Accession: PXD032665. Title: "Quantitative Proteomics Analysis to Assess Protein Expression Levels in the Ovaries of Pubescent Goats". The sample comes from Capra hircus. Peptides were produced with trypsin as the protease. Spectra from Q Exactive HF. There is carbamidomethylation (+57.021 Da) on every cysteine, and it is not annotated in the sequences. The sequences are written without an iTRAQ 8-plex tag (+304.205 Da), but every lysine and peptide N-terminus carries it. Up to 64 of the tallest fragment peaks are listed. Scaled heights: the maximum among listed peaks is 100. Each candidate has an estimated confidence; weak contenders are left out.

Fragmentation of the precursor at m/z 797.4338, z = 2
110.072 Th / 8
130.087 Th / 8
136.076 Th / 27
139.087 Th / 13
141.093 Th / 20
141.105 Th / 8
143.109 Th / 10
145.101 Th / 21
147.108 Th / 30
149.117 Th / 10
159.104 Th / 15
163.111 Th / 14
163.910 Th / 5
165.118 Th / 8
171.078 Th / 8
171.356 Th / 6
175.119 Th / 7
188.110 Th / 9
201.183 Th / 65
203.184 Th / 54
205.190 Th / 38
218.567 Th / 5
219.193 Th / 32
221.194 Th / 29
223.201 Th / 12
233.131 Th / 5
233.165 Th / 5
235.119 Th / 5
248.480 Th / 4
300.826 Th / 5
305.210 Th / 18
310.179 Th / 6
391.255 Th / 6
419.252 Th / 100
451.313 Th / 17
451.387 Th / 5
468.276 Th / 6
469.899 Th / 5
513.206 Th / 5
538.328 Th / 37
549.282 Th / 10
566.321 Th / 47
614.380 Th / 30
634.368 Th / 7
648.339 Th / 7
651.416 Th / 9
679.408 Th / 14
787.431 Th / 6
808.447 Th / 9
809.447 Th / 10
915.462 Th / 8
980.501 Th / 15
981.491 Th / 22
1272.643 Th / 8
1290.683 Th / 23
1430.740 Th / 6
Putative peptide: NFIEGDYK
Posterior probability: 99%
Modified residues: only the fixed ones; Elemental formula: C59[13C]14H112N16[15N]2O21; Precursor error: -8.1 ppm; Share of listed intensity explained: 37%; Bond coverage: 6 of 7; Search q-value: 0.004; Protein match: Endophilin-B1 (SH3GLB1, A0A452G8R8); Position in protein: 149-156; Organism: Capra hircus; Stretches of unproven order: G5-D6
Matched peaks: imm(Y) (136.076), intact tag (305.210), a1 (391.255), b1 (419.252), y1 (451.313), a2 (538.328), b2 (566.321), y2 (614.380), a3 (651.416), b3 (679.408), b4 (808.447), y5 (915.462), b6 (980.501)